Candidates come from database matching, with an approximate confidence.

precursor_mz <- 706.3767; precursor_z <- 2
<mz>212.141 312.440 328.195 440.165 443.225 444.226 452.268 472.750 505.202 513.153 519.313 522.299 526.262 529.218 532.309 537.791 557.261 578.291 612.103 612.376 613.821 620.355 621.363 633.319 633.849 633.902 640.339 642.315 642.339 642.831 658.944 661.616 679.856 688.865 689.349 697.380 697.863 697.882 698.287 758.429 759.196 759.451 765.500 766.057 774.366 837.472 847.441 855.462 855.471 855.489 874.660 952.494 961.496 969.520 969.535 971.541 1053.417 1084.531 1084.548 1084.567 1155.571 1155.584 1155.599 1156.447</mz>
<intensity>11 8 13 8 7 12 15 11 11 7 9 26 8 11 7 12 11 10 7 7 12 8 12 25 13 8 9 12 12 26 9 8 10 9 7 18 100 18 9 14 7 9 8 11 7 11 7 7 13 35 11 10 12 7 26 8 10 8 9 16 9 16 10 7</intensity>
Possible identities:
1) KQADNPHVALYR (0.99)
Elemental formula: C62H98N20O18
Share of listed intensity explained: 45%
Taxon: Mus musculus
Measured neutral mass: 1410.739 Da
Order not fixed by the main ion series: Y11-R12
Labelled peaks: 328.20 = b3, 443.23 = b4, 522.30 = y4, 537.79 = b10 2+, 557.26 = b5, 578.29 = y10 2+, 621.36 = y5, 633.32 = y11-H2O 2+, 642.34 = y11 2+, 697.38 = precursor-H2O 2+, 697.86 = precursor-NH3 2+, 697.88 = precursor-H2O 2+ isotope, 758.43 = y6, 774.37 = b7-NH3, 855.49 = y7, 952.49 = y8-NH3, 961.50 = b9, 969.52 = y8, 1084.55 = y9, 1155.58 = y10

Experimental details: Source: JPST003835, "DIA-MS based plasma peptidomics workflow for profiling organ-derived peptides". The sample comes from Mus musculus. Recorded for this sample: material: liver; extract: endogenous peptide extract. These peptides were analyzed without prior protease digestion. The instrument was timsTOF HT.